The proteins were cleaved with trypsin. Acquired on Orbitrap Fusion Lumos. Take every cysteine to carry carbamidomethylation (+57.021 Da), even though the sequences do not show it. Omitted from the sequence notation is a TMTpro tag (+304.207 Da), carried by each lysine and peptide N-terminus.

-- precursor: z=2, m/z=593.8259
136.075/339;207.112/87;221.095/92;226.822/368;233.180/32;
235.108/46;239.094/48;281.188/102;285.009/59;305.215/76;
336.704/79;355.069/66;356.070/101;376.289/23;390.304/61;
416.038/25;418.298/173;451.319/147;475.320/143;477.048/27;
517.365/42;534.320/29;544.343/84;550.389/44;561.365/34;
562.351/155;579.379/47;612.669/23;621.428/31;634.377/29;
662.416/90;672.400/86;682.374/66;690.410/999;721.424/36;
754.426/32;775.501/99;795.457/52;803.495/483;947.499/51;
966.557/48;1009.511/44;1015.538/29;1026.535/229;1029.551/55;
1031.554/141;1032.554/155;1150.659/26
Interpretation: LGSQIYAM (99%)
Modifications: only the fixed ones; Molecular formula: C47[13C]7H88N10[15N]2O15S; Precursor error: -1.3 ppm; Bond coverage: 6 of 7; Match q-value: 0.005; Measured neutral mass: 1185.637 Da; Cleavage: one end was not made by the enzyme
Matched peaks:
- 221.10: y2+
- 418.30: b1+
- 475.32: b2+
- 562.35: b3+
- 690.41: b4+
- 803.50: b5+
- 966.56: b6+
- 544.34: b3-H2O+
- 672.40: b4-H2O+
- 390.30: a1+
- 662.42: a4+
- 775.50: a5+
- 207.11: internal YA-CO
- 235.11: internal YA
- 136.08: imm(Y)
- 305.22: whole tag